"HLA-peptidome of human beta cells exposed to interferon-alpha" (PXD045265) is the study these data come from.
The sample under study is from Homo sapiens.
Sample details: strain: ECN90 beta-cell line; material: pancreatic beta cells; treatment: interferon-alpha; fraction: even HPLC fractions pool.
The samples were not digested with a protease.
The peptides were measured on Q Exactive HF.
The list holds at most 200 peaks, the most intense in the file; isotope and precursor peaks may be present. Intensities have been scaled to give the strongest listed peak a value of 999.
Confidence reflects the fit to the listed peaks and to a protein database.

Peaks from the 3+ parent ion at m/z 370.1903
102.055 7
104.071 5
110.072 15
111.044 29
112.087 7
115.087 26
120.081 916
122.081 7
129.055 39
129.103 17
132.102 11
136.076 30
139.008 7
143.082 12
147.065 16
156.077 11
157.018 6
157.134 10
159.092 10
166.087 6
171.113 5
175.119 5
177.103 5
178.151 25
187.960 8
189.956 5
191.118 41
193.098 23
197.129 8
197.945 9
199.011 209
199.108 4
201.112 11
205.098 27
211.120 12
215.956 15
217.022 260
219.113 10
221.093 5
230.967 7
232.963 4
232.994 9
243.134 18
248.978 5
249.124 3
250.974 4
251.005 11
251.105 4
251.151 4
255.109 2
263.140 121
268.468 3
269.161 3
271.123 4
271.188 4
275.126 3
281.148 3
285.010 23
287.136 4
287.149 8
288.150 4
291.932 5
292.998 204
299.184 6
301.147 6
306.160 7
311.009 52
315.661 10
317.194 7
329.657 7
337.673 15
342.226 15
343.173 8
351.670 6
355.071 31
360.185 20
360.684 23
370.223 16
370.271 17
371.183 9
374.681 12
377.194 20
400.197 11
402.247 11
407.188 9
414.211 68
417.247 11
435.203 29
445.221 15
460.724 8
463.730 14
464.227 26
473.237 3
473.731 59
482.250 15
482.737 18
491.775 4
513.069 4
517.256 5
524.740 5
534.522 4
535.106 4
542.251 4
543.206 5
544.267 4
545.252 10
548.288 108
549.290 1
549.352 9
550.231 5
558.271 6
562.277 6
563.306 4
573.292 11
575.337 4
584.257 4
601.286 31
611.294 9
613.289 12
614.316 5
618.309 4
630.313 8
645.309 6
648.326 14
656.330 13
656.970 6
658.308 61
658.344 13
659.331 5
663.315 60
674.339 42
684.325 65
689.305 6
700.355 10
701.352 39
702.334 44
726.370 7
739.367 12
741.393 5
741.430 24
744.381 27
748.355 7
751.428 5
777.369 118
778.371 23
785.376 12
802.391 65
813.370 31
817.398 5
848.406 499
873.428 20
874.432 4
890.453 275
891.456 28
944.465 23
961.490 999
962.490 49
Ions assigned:
m/z 132.102: y1 +L
m/z 417.247: y3 +RE
m/z 548.288: y4 +M
m/z 663.315: y5 +D
m/z 890.453: y7 +AR
m/z 961.490: y8 +A
m/z 219.113: b2 +FA
m/z 243.134: y2-H2O
m/z 645.309: y5-H2O
m/z 802.391: y6-NH3
m/z 873.428: y7-NH3
m/z 944.465: y8-NH3
m/z 191.118: a2
m/z 115.087: int(AA-CO)
m/z 143.082: int(AA)
m/z 288.150: int(MR)
m/z 299.184: int(AAR)
m/z 343.173: int(ARD)
m/z 414.211: int(AARD)
m/z 102.055: immonium E
m/z 112.087: immonium R-NH3
m/z 120.081: immonium F
m/z 549.290: y4 isotope
m/z 874.432: y7-NH3 isotope
m/z 891.456: y7 isotope
m/z 962.490: y8 isotope
Hits:
  FAARDMREL (prob. 0.99)
Modifications: none
Elemental formula: C47H77N15O14S
Error: -0.4 ppm
Explained intensity: 48%
Bonds covered: 6 of 8
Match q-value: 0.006
Measured neutral mass: 1107.549 Da